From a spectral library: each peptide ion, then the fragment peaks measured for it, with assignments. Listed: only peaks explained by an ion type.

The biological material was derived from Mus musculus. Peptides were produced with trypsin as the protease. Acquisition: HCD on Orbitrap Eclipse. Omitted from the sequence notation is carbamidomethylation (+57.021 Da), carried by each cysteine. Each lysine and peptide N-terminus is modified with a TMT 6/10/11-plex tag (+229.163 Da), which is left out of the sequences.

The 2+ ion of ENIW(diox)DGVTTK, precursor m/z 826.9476
200.1391	36	NI-CO internal
228.1337	20	NI internal
230.1699	999	cleaved tag
331.2175	178	a1
334.1028	16	W(diox)D internal
359.2125	290	b1
376.2753	330	y1
391.1242	15	W(diox)DG internal
445.2602	105	a2
456.2286	13	b2-NH3
473.2551	322	b2
477.3228	141	y2
558.3441	158	a3
560.3593	14	y3-H2O
578.3702	194	y3
586.3389	119	b3
677.4386	27	y4
734.4598	211	y5
776.4129	50	a4
804.4075	61	b4
818.4285	13	precursor-NH3++
849.4866	51	y6
902.4081	16	b5-NH3
919.4339	285	b5
948.4600	13	a6
976.4550	152	b6
1047.5277	96	a7
1050.5280	78	y7-NH3
1067.5553	47	y7
1075.5238	78	b7
1158.5574	22	b8-H2O
1176.5718	31	b8
1180.6332	16	y8
1259.6095	15	b9-H2O
1294.6797	32	y9
Conf.: 90%